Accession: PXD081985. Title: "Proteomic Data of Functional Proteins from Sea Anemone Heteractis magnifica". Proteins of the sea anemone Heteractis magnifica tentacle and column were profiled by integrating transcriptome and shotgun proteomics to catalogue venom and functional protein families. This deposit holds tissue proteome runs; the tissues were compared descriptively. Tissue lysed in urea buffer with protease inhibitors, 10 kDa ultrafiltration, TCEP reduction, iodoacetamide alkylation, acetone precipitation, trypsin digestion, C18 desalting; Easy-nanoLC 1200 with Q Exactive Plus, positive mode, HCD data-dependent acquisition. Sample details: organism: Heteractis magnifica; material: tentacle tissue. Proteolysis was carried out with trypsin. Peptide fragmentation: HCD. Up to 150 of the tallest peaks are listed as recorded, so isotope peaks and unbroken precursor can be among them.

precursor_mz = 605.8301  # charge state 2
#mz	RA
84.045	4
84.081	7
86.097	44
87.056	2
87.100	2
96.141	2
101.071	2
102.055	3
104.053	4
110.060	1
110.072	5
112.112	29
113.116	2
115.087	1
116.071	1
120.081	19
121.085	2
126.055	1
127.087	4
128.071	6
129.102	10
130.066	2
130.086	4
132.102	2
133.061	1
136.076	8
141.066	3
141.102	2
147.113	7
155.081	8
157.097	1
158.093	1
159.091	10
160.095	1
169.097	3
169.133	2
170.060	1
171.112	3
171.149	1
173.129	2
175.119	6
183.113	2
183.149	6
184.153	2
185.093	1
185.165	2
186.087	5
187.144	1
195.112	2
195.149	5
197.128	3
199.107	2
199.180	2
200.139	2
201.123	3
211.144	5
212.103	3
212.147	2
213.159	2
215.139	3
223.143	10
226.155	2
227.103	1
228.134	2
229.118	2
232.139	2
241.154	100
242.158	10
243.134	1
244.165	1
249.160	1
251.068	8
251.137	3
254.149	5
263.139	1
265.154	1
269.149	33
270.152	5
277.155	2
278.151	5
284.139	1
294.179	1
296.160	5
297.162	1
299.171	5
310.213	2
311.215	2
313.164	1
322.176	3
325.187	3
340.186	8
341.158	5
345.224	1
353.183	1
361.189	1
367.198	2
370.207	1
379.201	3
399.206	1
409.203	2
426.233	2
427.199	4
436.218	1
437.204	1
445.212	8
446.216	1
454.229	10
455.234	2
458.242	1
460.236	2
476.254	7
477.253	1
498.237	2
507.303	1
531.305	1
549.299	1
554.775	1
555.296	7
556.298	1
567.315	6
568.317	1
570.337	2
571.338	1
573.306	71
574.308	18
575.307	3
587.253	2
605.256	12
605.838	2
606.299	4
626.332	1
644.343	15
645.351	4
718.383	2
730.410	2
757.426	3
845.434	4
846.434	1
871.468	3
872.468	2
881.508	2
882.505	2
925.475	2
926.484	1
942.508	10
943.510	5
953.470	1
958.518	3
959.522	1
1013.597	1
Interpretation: [Delta:H(2)C(2)]-EIANLAPPTMK (high)
Calculated monoisotopic mass: 1209.6427 Da; Precursor error: +2.4 ppm; Explained intensity: 64%; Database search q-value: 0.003; Precursor neutral mass: 1209.646 Da
Marked peaks: 241.154 a2, 573.306 y5, 86.097 imm. L/I, 269.149 b2, 574.308 y5+i, 644.343 y6, 942.508 y9, 242.158 a2+i, 454.229 b4, 129.102 y1-H2O, 340.186 b3, 84.081 imm. K-NH3, 476.254 y4, 555.296 y5-H2O, 147.113 y1, 128.071 a1, 567.315 b5, 296.160 PPT internal, 299.171 IAN internal, 278.151 y2, 186.087 AN internal, 270.152 b2+i, 943.510 y9+i, 130.086 y1-NH3, 645.351 y6+i, 84.045 imm. E-H2O, 104.053 imm. M, 427.199 PPTM internal, 757.426 y7, 251.137 b2-H2O, 171.112 PT-CO internal, 871.468 y8, 102.055 imm. E, 169.097 AP internal, 575.307 y5+2i, 322.176 b3-H2O, 379.201 y3, 925.475 y9-NH3, 199.107 PT internal, 228.134 NL internal, 141.102 AP-CO internal, 87.100 imm. L/I+i, 455.234 b4+i, 200.139 NL-CO internal, 195.112 PP internal, 87.056 imm. N, 872.468 y8+i, 367.198 APPT internal, 426.233 a4, 556.298 y5-H2O+i, 568.317 b5+i, 458.242 y4-H2O, 437.204 b4-NH3, 370.207 ANLA internal, 477.253 y4+i, 926.484 y9-NH3+i, 549.299 b5-H2O, 626.332 y6-H2O, 436.218 b4-H2O, 297.162 PPT internal+i, 158.093 AN-CO internal, 361.189 y3-H2O